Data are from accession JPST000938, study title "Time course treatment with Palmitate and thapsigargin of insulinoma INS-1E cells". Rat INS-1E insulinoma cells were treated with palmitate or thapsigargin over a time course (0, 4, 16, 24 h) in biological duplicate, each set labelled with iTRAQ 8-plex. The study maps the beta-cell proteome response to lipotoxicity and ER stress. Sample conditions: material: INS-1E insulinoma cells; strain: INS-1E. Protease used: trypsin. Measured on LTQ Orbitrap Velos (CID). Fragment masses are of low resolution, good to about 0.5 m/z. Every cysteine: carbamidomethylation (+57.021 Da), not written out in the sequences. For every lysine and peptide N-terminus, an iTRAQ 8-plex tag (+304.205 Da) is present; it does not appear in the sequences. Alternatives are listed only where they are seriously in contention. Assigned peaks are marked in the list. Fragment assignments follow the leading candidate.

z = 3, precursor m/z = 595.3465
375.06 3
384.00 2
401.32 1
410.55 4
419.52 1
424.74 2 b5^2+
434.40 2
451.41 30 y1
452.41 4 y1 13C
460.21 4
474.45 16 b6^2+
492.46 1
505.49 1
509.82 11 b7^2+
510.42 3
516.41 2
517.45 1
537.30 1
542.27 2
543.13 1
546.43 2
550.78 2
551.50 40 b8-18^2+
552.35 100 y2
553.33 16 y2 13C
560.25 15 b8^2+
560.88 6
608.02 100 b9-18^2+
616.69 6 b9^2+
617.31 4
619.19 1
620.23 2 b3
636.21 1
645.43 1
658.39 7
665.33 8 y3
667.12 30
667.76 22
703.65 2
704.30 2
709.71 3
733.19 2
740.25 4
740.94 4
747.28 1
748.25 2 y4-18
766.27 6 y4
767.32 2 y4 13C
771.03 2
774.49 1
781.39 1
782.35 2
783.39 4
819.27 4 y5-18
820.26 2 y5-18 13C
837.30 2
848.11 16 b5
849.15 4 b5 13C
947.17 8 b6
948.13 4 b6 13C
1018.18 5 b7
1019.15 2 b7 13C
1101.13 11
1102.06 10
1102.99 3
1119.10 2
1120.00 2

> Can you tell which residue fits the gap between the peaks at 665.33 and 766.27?
Between the peaks lies a gap of 100.94, matching threonine (T), for which the residue mass is 101.05.

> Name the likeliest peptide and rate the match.
EADLDVATITK [99%]

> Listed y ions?
y1, y2, y3 and y4.

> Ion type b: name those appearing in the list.
b3, b5, b6, b7, b8 and b9.

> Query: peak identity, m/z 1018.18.
m/z 1018.18 is due to b7, that is, the first 7 residues (EADLDVA), charge 1+.